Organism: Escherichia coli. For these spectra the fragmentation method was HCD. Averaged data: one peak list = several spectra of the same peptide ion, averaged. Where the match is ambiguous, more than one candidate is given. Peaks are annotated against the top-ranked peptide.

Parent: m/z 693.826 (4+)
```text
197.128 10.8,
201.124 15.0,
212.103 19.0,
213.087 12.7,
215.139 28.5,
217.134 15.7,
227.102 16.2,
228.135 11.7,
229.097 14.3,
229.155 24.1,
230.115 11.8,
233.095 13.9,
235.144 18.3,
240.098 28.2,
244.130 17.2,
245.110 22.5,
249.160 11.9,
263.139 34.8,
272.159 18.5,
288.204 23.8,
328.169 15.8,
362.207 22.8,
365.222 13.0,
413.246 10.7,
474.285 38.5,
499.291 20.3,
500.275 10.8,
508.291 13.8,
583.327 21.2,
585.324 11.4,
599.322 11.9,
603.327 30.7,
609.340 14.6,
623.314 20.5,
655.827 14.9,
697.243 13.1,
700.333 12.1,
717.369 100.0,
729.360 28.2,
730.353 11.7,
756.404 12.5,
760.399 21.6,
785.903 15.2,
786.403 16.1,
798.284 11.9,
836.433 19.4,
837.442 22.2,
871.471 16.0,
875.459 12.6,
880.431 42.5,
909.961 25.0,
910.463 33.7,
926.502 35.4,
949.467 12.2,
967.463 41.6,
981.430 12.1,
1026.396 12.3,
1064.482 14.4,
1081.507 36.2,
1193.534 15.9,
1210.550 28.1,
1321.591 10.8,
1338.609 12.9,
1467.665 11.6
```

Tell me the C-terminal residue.
Arginine, written R.

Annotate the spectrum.
272.159 (b3); 288.204 (y2); 328.169 (int(PMV)); 474.285 (y3); 585.324 (y4-H2O); 599.322 (b6); 603.327 (y4); 717.369 (y5); 880.431 (y6); 967.463 (y7); 1064.482 (y8-NH3); 1081.507 (y8); 1193.534 (y9-NH3); 1210.550 (y9); 1321.591 (y10-NH3); 1338.609 (y10); 1467.665 (y11)

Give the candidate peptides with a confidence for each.
ALSPMVSEFETIEQENSYNEWLR (secure, 99%)

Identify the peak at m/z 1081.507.
m/z 1081.507 is due to y8, that is, the last 8 residues (NSYNEWLR), charge 1+.